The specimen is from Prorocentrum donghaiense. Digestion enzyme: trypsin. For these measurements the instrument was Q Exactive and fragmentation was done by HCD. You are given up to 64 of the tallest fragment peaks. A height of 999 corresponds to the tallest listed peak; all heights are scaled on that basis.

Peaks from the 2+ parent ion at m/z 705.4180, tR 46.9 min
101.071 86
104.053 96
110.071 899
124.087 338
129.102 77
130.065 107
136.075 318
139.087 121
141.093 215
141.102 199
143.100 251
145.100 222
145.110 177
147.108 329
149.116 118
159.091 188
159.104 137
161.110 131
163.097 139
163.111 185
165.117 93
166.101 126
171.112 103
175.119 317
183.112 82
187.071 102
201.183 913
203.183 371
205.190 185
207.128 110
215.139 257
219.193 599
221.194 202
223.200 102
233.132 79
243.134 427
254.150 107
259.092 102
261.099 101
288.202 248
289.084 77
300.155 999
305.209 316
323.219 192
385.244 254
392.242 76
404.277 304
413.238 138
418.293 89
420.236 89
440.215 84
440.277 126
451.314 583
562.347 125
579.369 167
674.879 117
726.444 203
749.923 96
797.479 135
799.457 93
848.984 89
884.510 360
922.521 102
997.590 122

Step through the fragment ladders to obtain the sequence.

Precursor: m/z 705.4180; charge: 2+; neutral mass: 1408.821 Da.

y ladder, starting at 19.018 for water plus a proton, read from the C-terminus:
y1 451.314: +432.296 = K(+304.21)
y2 579.369: +128.055 = Q
y3 726.444: +147.075 = F
y4 797.479: +71.035 = A
y5 884.510: +87.031 = S
y6 997.590: +113.080 = L/I
Gap between the last y ion and the whole peptide (MH+): 412.24 = unidentified residues

b ions read from the N-terminal end; the starting point is a proton (1.007):
b2 243.134: +242.127 = possibly E + L/I
b3 300.155: +57.021 = G
b4 413.238: +113.083 = L/I

Together the steps give [242.127 Da]GLLSAFQK(itraq8), with each open stretch written as its mass. Read L as L or I.

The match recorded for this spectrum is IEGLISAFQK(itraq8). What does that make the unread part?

IE accounts for the 242.127 gap (calc. 242.127).
The peptide's calculated mass is 1408.823 Da.

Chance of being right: 99%
Peak labels:
- y1, 451.31
- y2, 579.37
- y3, 726.44
- y4, 797.48
- y5, 884.51
- y6, 997.59
- b2, 243.13
- b3, 300.16
- b4, 413.24
- y2-NH3, 562.35
- a2, 215.14
- a4, 385.24
- immonium Q, 101.07
- cleaved tag, 305.21